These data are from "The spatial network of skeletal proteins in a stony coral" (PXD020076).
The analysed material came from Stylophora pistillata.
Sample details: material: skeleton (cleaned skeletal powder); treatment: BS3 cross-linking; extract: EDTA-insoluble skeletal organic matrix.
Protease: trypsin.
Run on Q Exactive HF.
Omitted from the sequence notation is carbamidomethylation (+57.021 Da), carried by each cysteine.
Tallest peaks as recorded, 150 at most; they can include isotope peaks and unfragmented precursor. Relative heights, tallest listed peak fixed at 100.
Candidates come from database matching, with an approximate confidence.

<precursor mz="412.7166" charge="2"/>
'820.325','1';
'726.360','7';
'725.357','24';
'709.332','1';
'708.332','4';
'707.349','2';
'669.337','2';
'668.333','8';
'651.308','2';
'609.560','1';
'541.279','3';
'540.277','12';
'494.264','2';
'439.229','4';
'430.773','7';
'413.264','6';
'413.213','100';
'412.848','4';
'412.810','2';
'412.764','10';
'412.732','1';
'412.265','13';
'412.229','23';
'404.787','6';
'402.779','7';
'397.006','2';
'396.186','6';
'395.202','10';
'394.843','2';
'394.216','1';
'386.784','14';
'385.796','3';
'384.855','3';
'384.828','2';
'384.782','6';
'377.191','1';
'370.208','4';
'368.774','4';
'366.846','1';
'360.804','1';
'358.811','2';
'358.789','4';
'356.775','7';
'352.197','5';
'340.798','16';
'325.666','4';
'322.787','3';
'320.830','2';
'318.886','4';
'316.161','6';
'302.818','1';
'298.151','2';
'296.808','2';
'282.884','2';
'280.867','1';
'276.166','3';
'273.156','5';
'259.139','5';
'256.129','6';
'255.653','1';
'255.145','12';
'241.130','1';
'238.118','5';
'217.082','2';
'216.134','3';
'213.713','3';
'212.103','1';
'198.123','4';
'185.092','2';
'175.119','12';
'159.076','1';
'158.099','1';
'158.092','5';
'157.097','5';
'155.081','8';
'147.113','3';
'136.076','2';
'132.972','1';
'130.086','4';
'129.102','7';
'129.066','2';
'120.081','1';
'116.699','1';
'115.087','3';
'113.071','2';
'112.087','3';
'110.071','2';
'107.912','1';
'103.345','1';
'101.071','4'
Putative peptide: VGQTYTR - 99%
Formula: C35H57N11O12 | Monoisotopic mass: 823.4188 Da | Precursor error: -0.2 ppm | Share of listed intensity explained: 24% | Bonds covered: 6 of 6 | Residues whose order the peaks leave open: none
Fragment assignments: 101.071: imm Q; 112.087: imm R-NH3; 129.102: a2; 136.076: imm Y; 157.097: b2; 158.092: y1-NH3; 158.099: b2 isotope; 175.119: y1; 259.139: y2-NH3; 276.166: y2; 325.666: y5-H2O²⁺; 439.229: y3; 540.277: y4; 541.279: y4 isotope; 651.308: y5-NH3; 668.333: y5; 669.337: y5 isotope; 707.349: y6-H2O; 708.332: y6-NH3; 709.332: y6-NH3 isotope; 725.357: y6; 726.360: y6 isotope